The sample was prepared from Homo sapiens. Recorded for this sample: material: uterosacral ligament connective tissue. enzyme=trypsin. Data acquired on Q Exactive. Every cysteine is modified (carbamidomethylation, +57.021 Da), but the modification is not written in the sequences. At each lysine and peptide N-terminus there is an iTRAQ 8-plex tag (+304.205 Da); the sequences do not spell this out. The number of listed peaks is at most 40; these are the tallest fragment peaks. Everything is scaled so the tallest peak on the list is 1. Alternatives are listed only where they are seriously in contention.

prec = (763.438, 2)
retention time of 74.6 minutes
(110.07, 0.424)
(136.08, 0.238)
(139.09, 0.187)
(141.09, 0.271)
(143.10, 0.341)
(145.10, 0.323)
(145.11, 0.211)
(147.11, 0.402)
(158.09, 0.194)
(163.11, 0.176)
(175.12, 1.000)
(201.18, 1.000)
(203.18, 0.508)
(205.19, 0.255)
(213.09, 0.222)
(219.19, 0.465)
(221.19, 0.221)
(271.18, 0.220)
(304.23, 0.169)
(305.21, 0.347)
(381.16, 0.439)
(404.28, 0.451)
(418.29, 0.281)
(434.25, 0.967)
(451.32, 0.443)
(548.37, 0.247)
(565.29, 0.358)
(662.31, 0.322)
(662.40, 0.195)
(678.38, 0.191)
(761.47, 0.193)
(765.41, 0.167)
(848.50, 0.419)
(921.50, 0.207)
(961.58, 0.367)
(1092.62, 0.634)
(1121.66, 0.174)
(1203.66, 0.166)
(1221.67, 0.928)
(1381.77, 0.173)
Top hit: EMLSVGLGFLR
Confidence: 99%
PTMs: only the fixed ones; Elemental formula: C62[13C]7H116N17[15N]O18S; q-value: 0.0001; Source protein: Protein LYRIC (MTDH, Q86UE4); Taxon: Homo sapiens; Neutral mass: 1524.861 Da; Stretches of unproven order: L7-L10
Peaks accounted for: y1 (175.12) | y6 (662.40) | y7 (761.47) | y8 (848.50) | y9 (961.58) | y10 (1092.62) | b1 (434.25) | b2 (565.29) | b3 (678.38) | b4 (765.41) | b6 (921.50) | y1-NH3 (158.09) | y2-NH3 (271.18)